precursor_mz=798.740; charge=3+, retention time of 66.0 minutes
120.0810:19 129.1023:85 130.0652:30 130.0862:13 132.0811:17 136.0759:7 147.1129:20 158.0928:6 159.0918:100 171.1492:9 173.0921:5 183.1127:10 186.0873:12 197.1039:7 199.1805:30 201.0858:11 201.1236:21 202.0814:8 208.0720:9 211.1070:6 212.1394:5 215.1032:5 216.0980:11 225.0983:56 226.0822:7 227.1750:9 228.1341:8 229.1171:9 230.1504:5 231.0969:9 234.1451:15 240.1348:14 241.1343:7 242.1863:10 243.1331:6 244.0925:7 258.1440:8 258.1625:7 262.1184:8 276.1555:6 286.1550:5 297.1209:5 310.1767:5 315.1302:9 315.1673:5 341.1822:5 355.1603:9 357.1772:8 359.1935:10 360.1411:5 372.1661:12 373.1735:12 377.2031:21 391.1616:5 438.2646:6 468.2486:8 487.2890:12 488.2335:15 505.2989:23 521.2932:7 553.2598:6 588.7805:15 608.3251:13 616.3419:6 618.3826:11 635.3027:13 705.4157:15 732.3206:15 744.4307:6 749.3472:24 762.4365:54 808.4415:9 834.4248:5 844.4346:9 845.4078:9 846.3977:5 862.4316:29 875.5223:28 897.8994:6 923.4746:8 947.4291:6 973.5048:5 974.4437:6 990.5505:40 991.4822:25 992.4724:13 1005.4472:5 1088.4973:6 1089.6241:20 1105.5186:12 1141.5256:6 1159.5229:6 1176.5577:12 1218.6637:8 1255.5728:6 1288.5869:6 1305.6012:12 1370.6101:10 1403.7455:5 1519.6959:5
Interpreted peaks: {"147.1129": "y1", "276.1555": "y2", "377.2031": "y3", "505.2989": "y4", "618.3826": "y5", "705.4157": "y6", "762.4365": "y7", "875.5223": "y8", "438.2646": "y8²⁺", "990.5505": "y9", "1089.6241": "y10", "1218.6637": "y11", "1403.7455": "y13", "230.1504": "b2", "359.1935": "b3", "488.2335": "b4", "635.3027": "b5", "749.3472": "b6", "862.4316": "b7", "991.4822": "b8", "1105.5186": "b9", "553.2598": "b9²⁺", "1176.5577": "b10", "588.7805": "b10²⁺", "1305.6012": "b11", "1519.6959": "b13", "845.4078": "b15²⁺", "129.1023": "y1-H2O", "130.0862": "y1-NH3", "258.1440": "y2-H2O", "487.2890": "y4-H2O", "744.4307": "y7-H2O", "212.1394": "b2-H2O", "341.1822": "b3-H2O", "732.3206": "b6-NH3", "974.4437": "b8-NH3", "1088.4973": "b9-NH3", "1159.5229": "b10-NH3", "158.0928": "internal NA-CO", "173.0921": "internal AE-CO", "183.1127": "internal SL-H2O", "186.0873": "internal NA", "201.0858": "internal AE", "201.1236": "internal SL", "211.1070": "internal EV-H2O", "215.1032": "internal VD", "216.0980": "internal EN-CO", "226.0822": "internal EN-H2O", "228.1341": "internal NL", "229.1171": "internal EV", "231.0969": "internal TE", "242.1863": "internal LK", "243.1331": "internal LE", "244.0925": "internal EN", "262.1184": "internal FN", "297.1209": "internal ENA-H2O", "315.1302": "internal ENA", "357.1772": "internal NLE", "360.1411": "internal TEE", "373.1735": "internal DLGS", "391.1616": "internal EFN", "120.0810": "imm(F)"}
Matches:
1. KTEEFNLENAEVDLGSLKTEK, 0.99
Bonds covered: 19 of 20 | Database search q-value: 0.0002 | From protein: Protein HflC (TDE_1333, Q73N23) | Precursor neutral mass: 2393.198 Da

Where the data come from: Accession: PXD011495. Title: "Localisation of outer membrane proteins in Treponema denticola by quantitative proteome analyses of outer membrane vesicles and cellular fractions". Sample origin: Treponema denticola ATCC 35405. SDS-PAGE for 6 min, in-gel trypsin digestion, Orbitrap (Q Exactive) LC-MS/MS, label-free quantification with MaxQuant. Conditions of this sample: strain: ATCC 35405. The protease used was trypsin. Data acquired on Q Exactive.